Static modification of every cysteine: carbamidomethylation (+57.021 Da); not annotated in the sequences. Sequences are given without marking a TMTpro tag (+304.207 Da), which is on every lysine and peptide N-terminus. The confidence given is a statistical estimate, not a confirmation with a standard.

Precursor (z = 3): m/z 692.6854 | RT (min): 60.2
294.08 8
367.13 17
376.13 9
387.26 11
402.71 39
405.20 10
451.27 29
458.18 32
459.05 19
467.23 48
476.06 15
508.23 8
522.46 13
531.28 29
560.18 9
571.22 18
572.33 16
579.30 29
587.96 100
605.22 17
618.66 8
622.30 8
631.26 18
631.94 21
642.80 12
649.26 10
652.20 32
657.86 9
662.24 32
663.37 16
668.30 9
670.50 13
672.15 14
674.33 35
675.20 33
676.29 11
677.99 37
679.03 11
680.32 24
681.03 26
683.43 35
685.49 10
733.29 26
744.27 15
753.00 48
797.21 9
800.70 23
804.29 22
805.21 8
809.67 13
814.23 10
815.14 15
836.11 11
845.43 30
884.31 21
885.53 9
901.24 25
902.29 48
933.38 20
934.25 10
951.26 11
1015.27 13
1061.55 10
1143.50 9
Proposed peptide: ATQQAEQLSN(-17.03)ELATER
P(correct): 60%
Not ruled out: n/a
Observed mass: 2075.034 Da
Identified fragments:
* 376.13 = b(1)
* 405.20 = y(3)
* 476.06 = y(4)
* 508.23 = y(9)^2
* 571.22 = y(5)-H2O
* 587.96 = b(8)^2
* 605.22 = b(3)
* 631.26 = b(9)^2
* 672.15 = y(12)^2
* 733.29 = b(4)
* 744.27 = b(11)^2
* 800.70 = y(14)^2 or b(12)^2
* 804.29 = b(5)
* 805.21 = b(5) isotope
* 815.14 = y(7)
* 902.29 = y(8)
* 933.38 = b(6)
* 934.25 = b(6) isotope
* 1015.27 = y(9)
* 1061.55 = b(7)
* 1143.50 = y(10)

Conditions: The sample material stems from Homo sapiens. The study asks how extracellular matrix remodelling in heart failure changes the RNA-binding protein hnRNPC, its localisation to the sarcomeric Z-disk, and alternative splicing. The proteomics part uses hnRNPC immunoprecipitation and TMT-labelled quantitative proteomics. The digest was prepared with trypsin. Run on Orbitrap Fusion Lumos, fragmented with CID. Fragment tolerance: 0.5 m/z.